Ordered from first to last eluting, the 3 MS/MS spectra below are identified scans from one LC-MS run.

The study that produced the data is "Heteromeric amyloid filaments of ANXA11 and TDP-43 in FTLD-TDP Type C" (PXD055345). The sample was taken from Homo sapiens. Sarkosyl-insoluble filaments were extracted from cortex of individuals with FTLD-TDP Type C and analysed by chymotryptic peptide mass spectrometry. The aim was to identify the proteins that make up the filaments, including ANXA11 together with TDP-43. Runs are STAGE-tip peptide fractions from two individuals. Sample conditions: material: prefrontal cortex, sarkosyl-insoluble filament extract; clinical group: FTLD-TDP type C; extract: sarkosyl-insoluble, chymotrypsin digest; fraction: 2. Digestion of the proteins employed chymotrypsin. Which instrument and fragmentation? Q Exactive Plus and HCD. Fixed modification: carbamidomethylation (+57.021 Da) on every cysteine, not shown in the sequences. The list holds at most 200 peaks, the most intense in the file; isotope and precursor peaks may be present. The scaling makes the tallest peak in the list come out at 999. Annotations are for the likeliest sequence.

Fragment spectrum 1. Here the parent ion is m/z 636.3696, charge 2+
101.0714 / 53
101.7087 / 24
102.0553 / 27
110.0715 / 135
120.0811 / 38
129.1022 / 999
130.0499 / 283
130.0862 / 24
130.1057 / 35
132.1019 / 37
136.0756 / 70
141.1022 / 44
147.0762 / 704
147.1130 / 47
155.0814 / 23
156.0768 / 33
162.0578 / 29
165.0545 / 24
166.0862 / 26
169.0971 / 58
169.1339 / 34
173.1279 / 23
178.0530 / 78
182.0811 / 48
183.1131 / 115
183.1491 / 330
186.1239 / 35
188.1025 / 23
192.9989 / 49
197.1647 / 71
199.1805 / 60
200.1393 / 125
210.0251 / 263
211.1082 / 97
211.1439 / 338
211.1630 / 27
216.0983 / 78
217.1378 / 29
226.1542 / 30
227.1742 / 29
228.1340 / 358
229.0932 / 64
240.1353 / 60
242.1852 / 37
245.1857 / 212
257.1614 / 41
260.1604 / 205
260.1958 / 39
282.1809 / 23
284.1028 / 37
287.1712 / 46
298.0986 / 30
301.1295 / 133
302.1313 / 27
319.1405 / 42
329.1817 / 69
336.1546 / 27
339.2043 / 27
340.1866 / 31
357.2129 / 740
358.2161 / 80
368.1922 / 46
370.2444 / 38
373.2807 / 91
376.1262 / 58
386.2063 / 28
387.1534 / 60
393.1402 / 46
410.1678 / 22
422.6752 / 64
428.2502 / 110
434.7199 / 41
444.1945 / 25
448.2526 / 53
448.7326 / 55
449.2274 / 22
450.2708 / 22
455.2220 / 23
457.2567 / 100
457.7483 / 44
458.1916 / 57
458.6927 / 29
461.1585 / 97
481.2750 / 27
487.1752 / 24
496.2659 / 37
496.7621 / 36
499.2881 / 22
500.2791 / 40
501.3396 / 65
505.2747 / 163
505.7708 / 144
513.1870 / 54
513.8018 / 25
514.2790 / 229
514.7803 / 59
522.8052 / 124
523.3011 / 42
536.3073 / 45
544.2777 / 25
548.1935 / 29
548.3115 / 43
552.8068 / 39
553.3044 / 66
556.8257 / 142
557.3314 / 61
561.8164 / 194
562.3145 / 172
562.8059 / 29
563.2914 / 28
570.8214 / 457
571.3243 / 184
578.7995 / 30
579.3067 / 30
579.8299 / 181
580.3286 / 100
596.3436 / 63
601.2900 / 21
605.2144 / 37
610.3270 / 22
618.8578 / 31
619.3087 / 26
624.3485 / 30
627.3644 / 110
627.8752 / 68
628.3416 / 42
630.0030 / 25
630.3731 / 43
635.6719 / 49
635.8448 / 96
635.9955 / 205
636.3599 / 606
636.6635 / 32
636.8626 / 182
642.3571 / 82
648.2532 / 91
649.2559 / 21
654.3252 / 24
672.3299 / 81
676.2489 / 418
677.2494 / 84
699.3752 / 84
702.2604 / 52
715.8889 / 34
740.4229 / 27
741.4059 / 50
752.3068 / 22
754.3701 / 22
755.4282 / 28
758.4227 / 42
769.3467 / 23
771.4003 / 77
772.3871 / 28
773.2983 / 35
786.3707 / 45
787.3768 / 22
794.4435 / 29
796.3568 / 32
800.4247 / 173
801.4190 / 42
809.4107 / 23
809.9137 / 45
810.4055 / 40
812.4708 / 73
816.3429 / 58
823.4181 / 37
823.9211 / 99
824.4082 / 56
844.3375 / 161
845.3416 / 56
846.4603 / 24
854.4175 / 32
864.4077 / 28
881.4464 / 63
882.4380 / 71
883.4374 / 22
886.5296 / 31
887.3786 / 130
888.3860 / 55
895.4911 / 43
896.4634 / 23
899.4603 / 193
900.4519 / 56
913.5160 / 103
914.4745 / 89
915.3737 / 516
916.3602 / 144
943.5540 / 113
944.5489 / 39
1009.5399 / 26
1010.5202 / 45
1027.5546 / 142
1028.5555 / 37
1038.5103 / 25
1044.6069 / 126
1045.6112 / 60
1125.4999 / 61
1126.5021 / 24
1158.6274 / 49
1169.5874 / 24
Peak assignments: immonium Q (101.0714) | immonium E (102.0553) | y1+ (132.1019) | a2+ (200.1393) | b2-NH3+ (211.1082) | y2-H2O+ (227.1742) | b2+ (228.1340) | y2+ (245.1857) | int(GAK) (257.1614) | int(TGK) (287.1712) | b3+ (329.1817) | b4-H2O+ (368.1922) | int(GAKL) (370.2444) | y3+ (373.2807) | b4+ (386.2063) | y5+ (501.3396) | b10-H2O++ (505.2747) | y10-H2O++ (513.8018) | b10++ (514.2790) | b10++ M+1 (514.7803) | y10++ (522.8052) | b11-H2O++ (561.8164) | b11-H2O++ M+1 (562.3145) | b11++ (570.8214) | b11++ M+1 (571.3243) | y11++ (579.8299) | y11++ M+1 (580.3286) | b6-H2O+ (624.3485) | parent-H2O++ (627.3644) | b6+ (642.3571) | y7-H2O+ (740.4229) | y7-NH3+ (741.4059) | b7-NH3+ (754.3701) | b7+ (771.4003) | b8-H2O+ (810.4055) | b9-H2O+ (881.4464) | b9-NH3+ (882.4380) | b9-NH3+ M+1 (883.4374) | y8+ (886.5296) | b9+ (899.4603) | y9+ (943.5540) | y9+ M+1 (944.5489) | b10-H2O+ (1009.5399) | b10-NH3+ (1010.5202) | b10+ (1027.5546) | b10+ M+1 (1028.5555) | y10+ (1044.6069) | y10+ M+1 (1045.6112)
Candidate: INTGKQEGAKLL (confident, 99%)
Protein: Aldehyde dehydrogenase, mitochondrial (ALDH2, P05091) | Position in protein: 374-385

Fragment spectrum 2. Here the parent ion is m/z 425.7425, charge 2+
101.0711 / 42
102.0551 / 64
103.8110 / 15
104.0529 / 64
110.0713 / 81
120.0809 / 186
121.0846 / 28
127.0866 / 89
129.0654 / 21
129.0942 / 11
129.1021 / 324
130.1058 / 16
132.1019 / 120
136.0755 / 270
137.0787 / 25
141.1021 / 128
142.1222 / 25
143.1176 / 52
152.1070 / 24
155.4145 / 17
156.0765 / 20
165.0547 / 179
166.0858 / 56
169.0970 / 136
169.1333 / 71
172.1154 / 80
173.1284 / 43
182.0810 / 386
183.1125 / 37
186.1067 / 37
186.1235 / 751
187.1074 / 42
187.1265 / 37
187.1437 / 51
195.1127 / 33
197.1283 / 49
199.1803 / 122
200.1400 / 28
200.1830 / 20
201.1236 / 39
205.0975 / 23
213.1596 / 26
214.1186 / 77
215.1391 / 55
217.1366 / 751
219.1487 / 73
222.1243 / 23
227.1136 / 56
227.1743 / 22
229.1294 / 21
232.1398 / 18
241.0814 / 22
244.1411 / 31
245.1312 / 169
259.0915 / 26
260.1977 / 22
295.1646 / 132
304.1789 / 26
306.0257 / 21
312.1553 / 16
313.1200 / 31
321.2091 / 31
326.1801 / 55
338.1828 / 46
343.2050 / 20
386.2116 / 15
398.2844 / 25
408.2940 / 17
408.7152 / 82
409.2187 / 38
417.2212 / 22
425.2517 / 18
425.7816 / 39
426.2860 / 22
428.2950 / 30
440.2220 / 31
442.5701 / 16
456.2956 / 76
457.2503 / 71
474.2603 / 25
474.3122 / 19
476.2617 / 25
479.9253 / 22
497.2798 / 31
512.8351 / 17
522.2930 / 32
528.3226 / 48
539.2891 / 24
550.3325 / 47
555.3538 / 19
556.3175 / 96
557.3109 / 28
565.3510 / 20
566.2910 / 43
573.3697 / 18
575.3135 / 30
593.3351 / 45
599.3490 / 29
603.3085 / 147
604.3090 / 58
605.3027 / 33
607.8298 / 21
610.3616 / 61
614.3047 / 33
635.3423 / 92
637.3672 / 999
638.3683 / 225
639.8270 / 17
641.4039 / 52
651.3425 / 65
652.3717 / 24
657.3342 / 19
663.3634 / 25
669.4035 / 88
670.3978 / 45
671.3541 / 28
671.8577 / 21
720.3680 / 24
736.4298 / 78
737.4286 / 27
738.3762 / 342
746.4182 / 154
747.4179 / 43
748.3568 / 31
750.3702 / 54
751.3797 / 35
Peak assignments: immonium Y (136.0755) | immonium Y M+1 (137.0787) | y1+ (182.0810) | a2+ (186.1235) | a2+ M+1 (187.1265) | b2+ (214.1186) | b4++ (229.1294) | y2+ (295.1646) | b4-NH3+ (440.2220) | int(SRVL) (456.2956) | b4+ (457.2503) | a5+ (528.3226) | b5-NH3+ (539.2891) | y4+ (550.3325) | b5+ (556.3175) | y5+ (637.3672) | y5+ M+1 (638.3683) | a6+ (641.4039) | b6-NH3+ (652.3717) | b6+ (669.4035) | y6+ (736.4298) | y6+ M+1 (737.4286)
Candidate: NVSRVLY (confident, 99%)
Protein: Peroxisomal 2,4-dienoyl-CoA reductase [(3E)-enoyl-CoA-producing] (DECR2, Q9NUI1) | Position in protein: 143-149

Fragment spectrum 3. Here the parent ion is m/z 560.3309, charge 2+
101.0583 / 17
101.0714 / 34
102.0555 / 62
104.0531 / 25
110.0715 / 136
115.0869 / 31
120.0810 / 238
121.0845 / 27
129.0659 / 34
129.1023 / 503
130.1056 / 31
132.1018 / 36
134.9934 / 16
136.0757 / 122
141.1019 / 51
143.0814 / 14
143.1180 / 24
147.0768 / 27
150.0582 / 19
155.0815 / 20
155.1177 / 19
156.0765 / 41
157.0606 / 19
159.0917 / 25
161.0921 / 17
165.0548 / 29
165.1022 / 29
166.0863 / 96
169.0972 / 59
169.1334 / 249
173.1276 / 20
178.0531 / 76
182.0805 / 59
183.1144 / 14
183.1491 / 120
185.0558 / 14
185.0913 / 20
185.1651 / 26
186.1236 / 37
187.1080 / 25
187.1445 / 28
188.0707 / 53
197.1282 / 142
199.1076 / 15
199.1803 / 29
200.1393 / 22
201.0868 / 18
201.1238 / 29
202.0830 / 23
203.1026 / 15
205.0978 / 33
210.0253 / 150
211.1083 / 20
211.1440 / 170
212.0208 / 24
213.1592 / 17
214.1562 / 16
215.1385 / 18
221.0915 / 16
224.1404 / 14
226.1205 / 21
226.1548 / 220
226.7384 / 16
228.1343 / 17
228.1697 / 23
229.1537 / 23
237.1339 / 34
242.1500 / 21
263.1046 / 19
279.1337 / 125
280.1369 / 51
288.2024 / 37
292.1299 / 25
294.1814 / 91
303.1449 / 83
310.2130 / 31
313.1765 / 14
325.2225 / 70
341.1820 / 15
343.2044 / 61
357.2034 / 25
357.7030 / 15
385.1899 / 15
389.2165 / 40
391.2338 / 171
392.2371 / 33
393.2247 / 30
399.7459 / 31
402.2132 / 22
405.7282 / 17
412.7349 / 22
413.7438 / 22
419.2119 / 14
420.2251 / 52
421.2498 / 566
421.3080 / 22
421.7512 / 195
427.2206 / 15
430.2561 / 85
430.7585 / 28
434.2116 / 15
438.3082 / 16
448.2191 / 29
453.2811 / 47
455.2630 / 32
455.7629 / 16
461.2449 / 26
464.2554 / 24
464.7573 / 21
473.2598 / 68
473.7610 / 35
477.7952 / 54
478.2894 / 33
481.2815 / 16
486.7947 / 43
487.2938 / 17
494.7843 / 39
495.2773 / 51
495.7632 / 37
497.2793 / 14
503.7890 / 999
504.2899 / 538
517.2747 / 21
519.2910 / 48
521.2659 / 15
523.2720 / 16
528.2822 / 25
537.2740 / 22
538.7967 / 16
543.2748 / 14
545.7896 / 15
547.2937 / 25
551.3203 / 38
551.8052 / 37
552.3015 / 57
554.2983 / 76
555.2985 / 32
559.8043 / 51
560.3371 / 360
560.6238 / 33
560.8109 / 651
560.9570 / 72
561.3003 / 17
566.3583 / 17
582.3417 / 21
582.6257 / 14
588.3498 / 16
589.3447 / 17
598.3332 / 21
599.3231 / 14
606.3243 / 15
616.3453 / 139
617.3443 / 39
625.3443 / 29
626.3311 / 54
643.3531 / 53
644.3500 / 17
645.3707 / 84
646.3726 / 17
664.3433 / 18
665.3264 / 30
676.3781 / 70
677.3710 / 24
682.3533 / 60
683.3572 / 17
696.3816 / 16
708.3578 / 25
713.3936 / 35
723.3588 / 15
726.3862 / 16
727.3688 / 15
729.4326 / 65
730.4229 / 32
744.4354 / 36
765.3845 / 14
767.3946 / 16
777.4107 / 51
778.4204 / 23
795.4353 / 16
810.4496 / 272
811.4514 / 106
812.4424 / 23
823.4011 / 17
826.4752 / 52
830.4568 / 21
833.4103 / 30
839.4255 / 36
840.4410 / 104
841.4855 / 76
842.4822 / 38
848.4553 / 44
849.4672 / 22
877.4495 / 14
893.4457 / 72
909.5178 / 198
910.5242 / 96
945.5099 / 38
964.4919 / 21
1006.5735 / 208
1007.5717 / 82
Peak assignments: immonium Q (101.0714) | immonium F (120.0810) | immonium F M+1 (121.0845) | immonium Y (136.0757) | y1+ (166.0863) | a2+ (183.1491) | b2+ (211.1440) | y2+ (294.1814) | b3+ (310.2130) | int(PVK) (325.2225) | int(YPK) (389.2165) | y3+ (391.2338) | y3+ M+1 (392.2371) | y6++ (405.7282) | b7++ (413.7438) | int(KQY) (420.2251) | b4+ (438.3082) | int(PVKQ) (453.2811) | y7++ (455.2630) | y7++ M+1 (455.7629) | b8++ (477.7952) | y8-NH3++ (495.2773) | y8++ (503.7890) | y8++ M+1 (504.2899) | int(KQYP) (517.2747) | int(VKQY) (519.2910) | y4-NH3+ (537.2740) | parent-H2O++ (551.3203) | y4+ (554.2983) | y4+ M+1 (555.2985) | int(PVKQY) (616.3453) | int(PVKQY) M+1 (617.3443) | y5-NH3+ (665.3264) | y5+ (682.3533) | y5+ M+1 (683.3572) | int(PVKQYP) (713.3936) | b6+ (729.4326) | y6+ (810.4496) | y6+ M+1 (811.4514) | b7+ (826.4752) | y7+ (909.5178) | y7+ M+1 (910.5242) | y8+ (1006.5735) | y8+ M+1 (1007.5717)
Candidate: IPVKQYPKF (confident, 99%)